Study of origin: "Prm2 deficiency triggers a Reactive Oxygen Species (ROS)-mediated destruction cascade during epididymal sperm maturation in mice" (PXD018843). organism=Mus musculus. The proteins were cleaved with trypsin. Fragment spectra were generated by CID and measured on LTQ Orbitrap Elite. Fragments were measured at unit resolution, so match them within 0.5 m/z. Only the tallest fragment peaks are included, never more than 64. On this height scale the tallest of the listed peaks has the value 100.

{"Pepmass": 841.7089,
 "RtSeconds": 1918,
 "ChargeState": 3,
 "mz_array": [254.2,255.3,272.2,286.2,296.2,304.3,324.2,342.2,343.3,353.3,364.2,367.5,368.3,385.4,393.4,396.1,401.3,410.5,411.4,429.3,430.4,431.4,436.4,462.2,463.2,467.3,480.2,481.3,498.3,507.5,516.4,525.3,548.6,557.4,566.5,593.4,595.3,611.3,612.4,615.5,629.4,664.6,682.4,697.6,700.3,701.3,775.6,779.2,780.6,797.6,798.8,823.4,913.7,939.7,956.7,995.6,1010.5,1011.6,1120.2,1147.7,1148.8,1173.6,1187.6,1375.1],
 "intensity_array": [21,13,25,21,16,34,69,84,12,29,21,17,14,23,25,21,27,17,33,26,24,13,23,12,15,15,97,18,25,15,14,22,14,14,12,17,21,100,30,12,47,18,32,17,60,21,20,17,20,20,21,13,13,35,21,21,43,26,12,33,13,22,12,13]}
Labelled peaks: {"286.2": "y2-H2O", "304.3": "y2", "324.2": "b6^2", "342.2": "b3-H2O", "429.3": "b4-H2O", "516.4": "y4-H2O or b5-H2O", "629.4": "b6-H2O", "697.6": "y5", "700.3": "b7-H2O", "701.3": "b7-H2O 13C", "775.6": "y13^2", "913.7": "y7 or b17^2", "995.6": "y17^2 or b18^2", "1010.5": "y8", "1011.6": "y8 13C", "1147.7": "y9", "1148.8": "y9 13C"}
Proposed sequence: ETESSLAQQESSVHPSEYTEER (0.90)
Molecular formula: C103H159N29O45 | Calculated monoisotopic mass: 2522.1045 Da | Precursor mass error: +0.2 ppm | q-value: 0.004 | Measured neutral mass: 2522.105 Da